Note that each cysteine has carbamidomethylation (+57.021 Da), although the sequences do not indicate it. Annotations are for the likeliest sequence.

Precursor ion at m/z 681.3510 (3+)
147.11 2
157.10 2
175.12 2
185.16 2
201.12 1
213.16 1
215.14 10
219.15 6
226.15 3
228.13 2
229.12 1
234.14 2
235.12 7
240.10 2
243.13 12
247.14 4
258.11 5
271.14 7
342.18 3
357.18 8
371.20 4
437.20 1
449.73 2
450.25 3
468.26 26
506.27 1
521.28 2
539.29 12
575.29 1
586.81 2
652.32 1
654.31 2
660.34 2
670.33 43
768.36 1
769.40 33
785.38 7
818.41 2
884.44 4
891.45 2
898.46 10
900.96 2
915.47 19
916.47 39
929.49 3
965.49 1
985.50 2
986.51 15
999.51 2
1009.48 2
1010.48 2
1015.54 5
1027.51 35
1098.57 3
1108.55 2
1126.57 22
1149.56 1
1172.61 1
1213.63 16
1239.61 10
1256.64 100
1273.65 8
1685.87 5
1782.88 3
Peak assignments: 147.11: y1, 234.14: y2, 371.20: y3, 468.26: y4, 539.29: y5, 670.33: y6, 769.40: y7, 916.47: y8, 1015.54: y9, 1685.87: y15, 243.13: b2, 357.18: b3, 898.46: b8, 449.73: b8++, 1027.51: b9, 1126.57: b10, 1273.65: b11, 450.25: y4-H2O, 521.28: y5-H2O, 652.32: y6-H2O, 1782.88: y16-NH3, 891.45: y16-H2O++, 437.20: b4-NH3, 1010.48: b9-NH3, 215.14: a2, 999.51: a9, 1098.57: a10, 201.12: internal EV-CO, 219.15: internal VF-CO, 226.15: internal PK, 229.12: internal EV, 235.12: internal PH, 240.10: internal QE-H2O, 247.14: internal VF, 258.11: internal QE
Best candidate: IENPKTSQEVFVMAPHSK
Probability: 99%
Modified residues: none
Share of listed intensity explained: 60%
Bond coverage: 12 of 17
Source protein: Vitellogenin (NEMVEDRAFT_v1g205229, A7S177)
Residues: 1009-1026
Species: Nematostella vectensis
Order not fixed by the main ion series: I1-E2, P4-Q8

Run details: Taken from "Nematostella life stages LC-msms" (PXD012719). Sample from Nematostella vectensis. enzyme=trypsin. The instrument in this experiment was Q Exactive. Fragment peaks have been charge-reduced to 1+ wherever their charge could be determined.